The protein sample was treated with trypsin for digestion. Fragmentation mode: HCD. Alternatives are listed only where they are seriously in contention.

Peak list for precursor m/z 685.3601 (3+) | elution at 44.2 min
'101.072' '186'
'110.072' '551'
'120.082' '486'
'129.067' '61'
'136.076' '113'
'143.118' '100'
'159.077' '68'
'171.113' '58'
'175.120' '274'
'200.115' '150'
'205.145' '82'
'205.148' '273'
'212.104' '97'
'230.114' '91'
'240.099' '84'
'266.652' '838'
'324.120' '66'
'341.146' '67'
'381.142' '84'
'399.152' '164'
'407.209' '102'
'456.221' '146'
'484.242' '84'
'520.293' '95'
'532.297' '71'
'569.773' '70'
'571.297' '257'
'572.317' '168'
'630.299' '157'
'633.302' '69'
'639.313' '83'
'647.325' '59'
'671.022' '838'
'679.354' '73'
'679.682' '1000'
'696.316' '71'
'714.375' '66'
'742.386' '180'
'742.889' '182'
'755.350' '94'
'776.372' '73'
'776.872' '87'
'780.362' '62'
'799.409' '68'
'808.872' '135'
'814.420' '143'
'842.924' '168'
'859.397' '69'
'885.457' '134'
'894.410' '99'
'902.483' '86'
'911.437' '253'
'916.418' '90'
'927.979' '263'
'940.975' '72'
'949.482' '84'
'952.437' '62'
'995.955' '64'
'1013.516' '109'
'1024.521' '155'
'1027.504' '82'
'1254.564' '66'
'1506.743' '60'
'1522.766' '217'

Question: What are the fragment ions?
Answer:
prec-NH3^3	679.682
y4^2	266.652
y1	175.120
y17^2	927.979
b5	571.297
b8	911.437
b14	1522.766
imm Q	101.072
y13^2 13C	742.889
y13^2	742.386
y15^2	842.924
y10^2	572.317
y5-NH3	630.299
b9	1024.521
b1	200.115
b8^2	456.221
y7-NH3	814.420
y8-NH3	885.457
y9-NH3	1013.516
internal GL-CO	143.118
b8-NH3	894.410
internal NP	212.104
y8	902.483
b12-NH3^2	639.313
prec-H2O^3	679.354
y4	532.297
y14^2	799.409
internal PNE	341.146
y5	647.325
internal GL	171.113

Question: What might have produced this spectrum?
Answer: [Carbamyl]-RGLSNPNELQAAIDSNRR (0.99)